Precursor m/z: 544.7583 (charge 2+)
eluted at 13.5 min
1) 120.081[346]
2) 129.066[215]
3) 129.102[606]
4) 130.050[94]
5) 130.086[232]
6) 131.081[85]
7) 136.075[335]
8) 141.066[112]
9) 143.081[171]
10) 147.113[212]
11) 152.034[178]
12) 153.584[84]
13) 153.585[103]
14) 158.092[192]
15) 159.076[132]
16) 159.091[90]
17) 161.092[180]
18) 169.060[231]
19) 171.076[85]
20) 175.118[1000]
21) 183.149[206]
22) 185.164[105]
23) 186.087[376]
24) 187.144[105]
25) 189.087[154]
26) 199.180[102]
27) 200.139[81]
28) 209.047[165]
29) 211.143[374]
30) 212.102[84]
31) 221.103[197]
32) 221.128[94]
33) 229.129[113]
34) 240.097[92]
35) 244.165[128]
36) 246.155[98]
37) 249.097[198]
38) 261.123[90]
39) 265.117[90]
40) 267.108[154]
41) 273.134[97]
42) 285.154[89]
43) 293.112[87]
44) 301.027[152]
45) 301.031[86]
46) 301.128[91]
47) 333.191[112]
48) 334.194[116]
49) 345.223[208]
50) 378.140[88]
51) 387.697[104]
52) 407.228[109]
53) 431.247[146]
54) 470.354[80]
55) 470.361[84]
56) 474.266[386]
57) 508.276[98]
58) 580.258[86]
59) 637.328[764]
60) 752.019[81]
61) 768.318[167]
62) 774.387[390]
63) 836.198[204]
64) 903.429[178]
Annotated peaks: 175.118 = y1 +R | 246.155 = y2 +A | 345.223 = y3 +V | 474.266 = y4 +E | 637.328 = y5 +Y | 774.387 = y6 +H | 387.697 = y6++ | 903.429 = y7 +E | 186.087 = b2 +GQ | 229.129 = y2-NH3 | 169.060 = b2-NH3 | 158.092 = a2 | 136.075 = immonium Y
Suggested sequence: GQEHYEVAR
How sure: high
Mods: none; Calculated monoisotopic mass: 1087.5047 Da; Precursor error: -2.4 ppm; Share of listed intensity explained: 37%; Order taken from the database: G1-Q2

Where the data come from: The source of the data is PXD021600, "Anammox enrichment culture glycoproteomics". Species listed for the study: Candidatus Kuenenia stuttgartensis and Candidatus Brocadia sapporoensis. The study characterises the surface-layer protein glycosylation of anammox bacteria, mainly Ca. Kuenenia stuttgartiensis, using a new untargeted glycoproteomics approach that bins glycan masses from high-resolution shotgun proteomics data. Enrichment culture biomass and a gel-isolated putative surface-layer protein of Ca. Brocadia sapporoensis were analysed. The digesting enzyme was trypsin. How were the spectra acquired? On Q Exactive, using HCD.